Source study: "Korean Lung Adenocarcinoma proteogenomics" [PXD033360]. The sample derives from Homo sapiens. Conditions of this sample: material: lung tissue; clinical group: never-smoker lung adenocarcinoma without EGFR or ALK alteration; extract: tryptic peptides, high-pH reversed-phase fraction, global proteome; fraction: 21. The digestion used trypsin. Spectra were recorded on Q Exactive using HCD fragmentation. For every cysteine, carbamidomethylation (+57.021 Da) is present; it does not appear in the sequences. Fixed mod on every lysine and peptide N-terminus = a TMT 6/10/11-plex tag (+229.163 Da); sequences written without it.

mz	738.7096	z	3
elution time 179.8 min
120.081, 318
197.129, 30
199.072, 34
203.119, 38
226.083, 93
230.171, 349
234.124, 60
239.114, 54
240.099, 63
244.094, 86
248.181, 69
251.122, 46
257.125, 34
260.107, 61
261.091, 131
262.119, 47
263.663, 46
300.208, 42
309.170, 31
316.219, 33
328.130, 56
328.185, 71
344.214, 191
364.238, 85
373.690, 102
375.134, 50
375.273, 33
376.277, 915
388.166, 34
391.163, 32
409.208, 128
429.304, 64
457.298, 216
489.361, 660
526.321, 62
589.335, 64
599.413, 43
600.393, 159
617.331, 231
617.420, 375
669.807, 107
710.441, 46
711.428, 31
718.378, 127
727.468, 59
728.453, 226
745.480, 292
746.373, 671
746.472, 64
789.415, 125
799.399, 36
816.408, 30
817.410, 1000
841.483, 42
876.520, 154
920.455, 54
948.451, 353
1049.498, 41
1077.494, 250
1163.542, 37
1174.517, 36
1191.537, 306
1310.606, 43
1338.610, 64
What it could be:
- NLCEAMENFMQQLK: 99%
Chemical formula: C89[13C]8H158N22[15N]2O28S3
Calculated mass: 2213.1049 Da
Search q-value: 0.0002
From protein: C4b-binding protein beta chain (C4BPB, P20851)
Location: 214-227
Taxon: Homo sapiens
Measured neutral mass: 2213.107 Da
Fragment ions:
120.081, 318 <immonium F>
197.129, 30 <?>
199.072, 34 <?>
203.119, 38 <?>
226.083, 93 <int EN-H2O>
230.171, 349 <whole tag>
234.124, 60 <int NF-CO>
239.114, 54 <?>
240.099, 63 <?>
244.094, 86 <int EN>
248.181, 69 <?>
251.122, 46 <?>
257.125, 34 <int QQ>
260.107, 61 <int MQ>
261.091, 131 <int ME>
262.119, 47 <int NF>
263.663, 46 <?>
300.208, 42 <?>
309.170, 31 <?>
316.219, 33 <a1>
328.130, 56 <?>
328.185, 71 <?>
344.214, 191 <b1>
364.238, 85 <?>
373.690, 102 <?>
375.134, 50 <int MEN>
375.273, 33 <?>
376.277, 915 <y1>
388.166, 34 <int MQQ>
391.163, 32 <int ENF>
409.208, 128 <?>
429.304, 64 <a2>
457.298, 216 <b2>
489.361, 660 <y2>
526.321, 62 <?>
589.335, 64 <a3>
599.413, 43 <y3-H2O>
600.393, 159 <y3-NH3>
617.331, 231 <b3>
617.420, 375 <y3>
669.807, 107 <?>
710.441, 46 <?>
711.428, 31 <?>
718.378, 127 <a4>
727.468, 59 <y4-H2O>
728.453, 226 <y4-NH3>
745.480, 292 <y4>
746.373, 671 <b4>
746.472, 64 <?>
789.415, 125 <a5>
799.399, 36 <y11++>
816.408, 30 <?>
817.410, 1000 <b5>
841.483, 42 <?>
876.520, 154 <y5>
920.455, 54 <a6>
948.451, 353 <b6>
1049.498, 41 <a7>
1077.494, 250 <b7>
1163.542, 37 <a8>
1174.517, 36 <b8-NH3>
1191.537, 306 <b8>
1310.606, 43 <a9>
1338.610, 64 <b9>